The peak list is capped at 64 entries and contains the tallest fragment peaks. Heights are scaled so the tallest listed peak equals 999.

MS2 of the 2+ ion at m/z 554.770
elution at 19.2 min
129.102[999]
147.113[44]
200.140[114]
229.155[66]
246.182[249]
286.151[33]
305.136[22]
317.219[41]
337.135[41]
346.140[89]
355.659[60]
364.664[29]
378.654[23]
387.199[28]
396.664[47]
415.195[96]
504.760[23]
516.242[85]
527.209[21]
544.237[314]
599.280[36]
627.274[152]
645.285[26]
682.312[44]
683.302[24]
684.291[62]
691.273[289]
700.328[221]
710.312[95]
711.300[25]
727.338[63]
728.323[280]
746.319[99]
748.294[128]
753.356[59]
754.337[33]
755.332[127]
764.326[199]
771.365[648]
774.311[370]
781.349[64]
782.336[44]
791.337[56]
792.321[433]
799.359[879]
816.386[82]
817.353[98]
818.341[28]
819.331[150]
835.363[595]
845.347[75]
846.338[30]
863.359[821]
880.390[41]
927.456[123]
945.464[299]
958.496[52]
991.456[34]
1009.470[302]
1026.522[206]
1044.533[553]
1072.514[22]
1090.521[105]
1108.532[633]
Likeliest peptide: REEEM[+15.9949]TAKV
P(correct): 0.99
Other possibilities: -
Modified residues: oxidation on M5
Formula: C44H77N13O18S
Calculated monoisotopic mass: 1107.5230 Da
Explained intensity: 54%
Bonds covered: 7 of 8
Organism: Homo sapiens
Fragment ions:
799.359	b7-CH4SO
863.359	b7
1108.532	precursor
835.363	a7
792.321	b6
774.311	b6-H2O
544.237	b4
691.273	b5
728.323	b6-CH4SO
246.182	y2
764.326	a6
627.274	b5-CH4SO
927.456	b8-CH4SO
415.195	b3
346.140	b5²⁺
516.242	a4
845.347	b7-H2O
229.155	y2-NH3
396.664	b6²⁺
337.135	b5-H2O²⁺
317.219	y3
991.456	b8
286.151	b2
846.338	b7-NH3
387.199	a3
527.209	b4-NH3

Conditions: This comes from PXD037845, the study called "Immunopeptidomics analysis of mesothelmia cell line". The sample derives from Homo sapiens. The samples were not digested with a protease. For these measurements the instrument was Orbitrap Fusion.